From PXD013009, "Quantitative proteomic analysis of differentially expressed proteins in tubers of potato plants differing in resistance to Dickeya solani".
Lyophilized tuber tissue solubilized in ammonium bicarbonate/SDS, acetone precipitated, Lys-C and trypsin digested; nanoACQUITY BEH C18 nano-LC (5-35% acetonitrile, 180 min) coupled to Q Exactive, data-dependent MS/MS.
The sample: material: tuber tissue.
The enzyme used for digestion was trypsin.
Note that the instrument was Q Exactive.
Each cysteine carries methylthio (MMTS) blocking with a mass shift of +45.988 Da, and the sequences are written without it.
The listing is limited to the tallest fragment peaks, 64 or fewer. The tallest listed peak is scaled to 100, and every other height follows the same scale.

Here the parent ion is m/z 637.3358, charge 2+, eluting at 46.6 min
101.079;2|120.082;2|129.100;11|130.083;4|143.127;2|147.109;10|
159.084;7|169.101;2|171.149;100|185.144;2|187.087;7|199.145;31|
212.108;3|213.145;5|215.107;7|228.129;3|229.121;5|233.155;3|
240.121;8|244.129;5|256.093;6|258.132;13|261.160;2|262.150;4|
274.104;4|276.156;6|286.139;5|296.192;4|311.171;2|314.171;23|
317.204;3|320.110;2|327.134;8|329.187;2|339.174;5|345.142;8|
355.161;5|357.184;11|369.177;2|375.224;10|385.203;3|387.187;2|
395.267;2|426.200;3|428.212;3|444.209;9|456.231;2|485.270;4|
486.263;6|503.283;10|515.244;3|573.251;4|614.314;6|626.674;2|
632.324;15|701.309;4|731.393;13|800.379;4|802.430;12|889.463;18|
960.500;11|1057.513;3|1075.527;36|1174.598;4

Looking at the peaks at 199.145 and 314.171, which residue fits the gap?
Difference 115.026, in line with aspartate (D) (residue mass 115.027).

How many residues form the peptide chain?
A total of 12 residues.

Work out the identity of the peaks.
- 276.16: y2 +EK
- 375.22: y3 +V
- 503.28: y4 +Q
- 632.32: y5 +E
- 731.39: y6 +V
- 802.43: y7 +A
- 889.46: y8 +S
- 960.50: y9 +A
- 1075.53: y10 +D
- 1174.60: y11 +V
- 199.15: b2 +VV
- 314.17: b3 +D
- 485.27: y4-18
- 614.31: y5-18
- 1057.51: y10-18
- 171.15: a2
- 229.12: int(VE)
- 256.09: int(DAS-18)
- 274.10: int(DAS)
- 286.14: int(VDA)
- 345.14: int(DASA)
- 387.19: int(SAVE)
- 428.21: int(AVEQ)

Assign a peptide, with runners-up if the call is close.
VVDASAVEQVEK, very strong

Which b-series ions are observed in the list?
b2 and b3.

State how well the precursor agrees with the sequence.
The theoretical m/z is 637.3353, which gives an error of +0.7 ppm.

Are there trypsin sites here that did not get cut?
No.

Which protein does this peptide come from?
Induced stolon tip protein (KY290_025664, A0ABQ7UVX4), residues 131 to 142 (shared; other genes: 1).